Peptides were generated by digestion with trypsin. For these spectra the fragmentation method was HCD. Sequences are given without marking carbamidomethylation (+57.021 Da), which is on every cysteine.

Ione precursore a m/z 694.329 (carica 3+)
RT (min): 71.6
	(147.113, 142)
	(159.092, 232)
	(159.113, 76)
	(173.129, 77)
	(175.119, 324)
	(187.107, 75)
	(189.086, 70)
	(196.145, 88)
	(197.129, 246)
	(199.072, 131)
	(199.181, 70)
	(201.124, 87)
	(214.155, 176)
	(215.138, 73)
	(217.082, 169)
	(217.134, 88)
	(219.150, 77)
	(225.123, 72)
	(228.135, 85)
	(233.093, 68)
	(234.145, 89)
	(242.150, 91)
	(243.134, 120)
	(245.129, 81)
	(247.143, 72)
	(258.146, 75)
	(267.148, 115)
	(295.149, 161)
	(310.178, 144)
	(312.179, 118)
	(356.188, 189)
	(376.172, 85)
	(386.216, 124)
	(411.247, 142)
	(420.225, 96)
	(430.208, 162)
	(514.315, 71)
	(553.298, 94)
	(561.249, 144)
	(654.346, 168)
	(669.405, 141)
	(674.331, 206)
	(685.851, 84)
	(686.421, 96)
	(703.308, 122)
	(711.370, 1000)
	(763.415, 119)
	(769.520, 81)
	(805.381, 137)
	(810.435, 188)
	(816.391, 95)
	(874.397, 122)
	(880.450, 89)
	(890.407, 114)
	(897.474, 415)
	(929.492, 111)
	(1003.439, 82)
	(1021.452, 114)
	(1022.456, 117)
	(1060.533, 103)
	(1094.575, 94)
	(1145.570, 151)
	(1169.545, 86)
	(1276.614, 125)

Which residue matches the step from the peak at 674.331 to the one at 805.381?
Difference 131.050, in line with methionine (M) (residue mass 131.040).

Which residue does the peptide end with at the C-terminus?
Arginine, written R.

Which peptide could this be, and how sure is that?
  MPFGQLMSEYSVGGWVHR	98%

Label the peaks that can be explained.
175.119 = y1 +R | 312.179 = y2 +H | 411.247 = y3 +V | 654.346 = y5 +GW | 711.370 = y6 +G | 356.188 = y6++ | 810.435 = y7 +V | 897.474 = y8 +S | 1060.533 = y9 +Y | 1276.614 = y11 +SE | 376.172 = b3 +MPF | 561.249 = b5 +GQ | 674.331 = b6 +L | 805.381 = b7 +M | 1021.452 = b9 +SE | 295.149 = y2-NH3 | 880.450 = y8-NH3 | 816.391 = y14-NH3++ | 874.397 = b8-H2O | 1003.439 = b9-H2O | 159.113 = internal-SV-CO | 187.107 = internal-SV | 189.086 = internal-SE-CO | 199.072 = internal-SE-H2O | 214.155 = internal-QL-CO | 217.082 = internal-SE | 217.134 = internal-PF-CO | 242.150 = internal-QL | 245.129 = internal-PF | 430.208 = internal-PFGQ | 159.092 = immonium W | 1022.456 = b9 iso1